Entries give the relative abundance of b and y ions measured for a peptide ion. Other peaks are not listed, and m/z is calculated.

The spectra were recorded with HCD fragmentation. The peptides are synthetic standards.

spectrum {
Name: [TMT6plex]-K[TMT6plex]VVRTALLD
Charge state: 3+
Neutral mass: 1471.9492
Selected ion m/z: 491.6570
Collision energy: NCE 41
mz	Relative intensity %	label
134.0448	24	y1
247.1288	36	y2
294.2177	24	b1(2+)
343.7519	42	b2(2+)
393.2861	52	b3(2+)
471.3367	18	b4(2+)
521.8605	67	b5(2+)
557.3790	100	b6(2+)
587.4281	9	b1
613.9211	45	b7(2+)
686.4965	6	b2
785.5649	3	b3
787.4672	9	y7
886.5356	18	y8
1042.7137	9	b5
}

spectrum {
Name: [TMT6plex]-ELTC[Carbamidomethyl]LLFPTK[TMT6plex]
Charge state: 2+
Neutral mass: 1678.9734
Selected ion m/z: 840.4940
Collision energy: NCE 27
mz	Relative intensity %	label
359.2128	21	b1
376.2757	16	y1
472.2969	18	b2
477.3234	3	y2
573.3445	14	b3
574.3762	100	y3
721.4446	46	y4
733.3752	13	b4
834.5287	20	y5
846.4592	28	b5
947.6127	6	y6
959.5433	36	b6
1106.6117	34	b7
1208.6910	5	y8
1304.7122	2	b9
1321.7751	4	y9
}

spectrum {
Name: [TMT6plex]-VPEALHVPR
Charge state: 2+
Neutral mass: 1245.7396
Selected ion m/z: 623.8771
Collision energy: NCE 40
mz	Relative intensity %	label
175.1190	35	y1
272.1717	44	y2
329.2386	85	b1
371.2401	10	y3
438.7607	18	b6(2+)
459.7614	6	y8(2+)
488.2949	4	b7(2+)
508.2990	8	y4
555.3340	10	b3
626.3711	33	b4
692.4202	22	y6
739.4551	51	b5
821.4628	5	y7
876.5141	14	b6
918.5156	100	y8
975.5825	5	b7
}

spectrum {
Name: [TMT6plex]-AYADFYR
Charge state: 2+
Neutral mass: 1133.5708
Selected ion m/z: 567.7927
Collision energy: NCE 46
mz	Relative intensity %	label
175.1190	76	y1
301.2073	38	b1
338.1823	10	y2
464.2707	33	b2
485.2507	49	y3
535.3077	20	b3
600.2776	4	y4
650.3347	100	b4
671.3148	4	y5
797.4031	3	b5
834.3781	4	y6
}

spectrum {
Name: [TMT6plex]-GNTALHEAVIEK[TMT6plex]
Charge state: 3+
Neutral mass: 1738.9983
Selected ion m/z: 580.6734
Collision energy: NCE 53
mz	Relative intensity %	label
287.1917	16	b1
376.2757	26	y1
401.2346	30	b2
412.2348	8	b6(2+)
476.7561	4	b7(2+)
502.2823	78	b3
505.3183	16	y2
573.3194	100	b4
618.4024	9	y3
686.4034	49	b5
717.4708	2	y4
788.5079	2	y5
}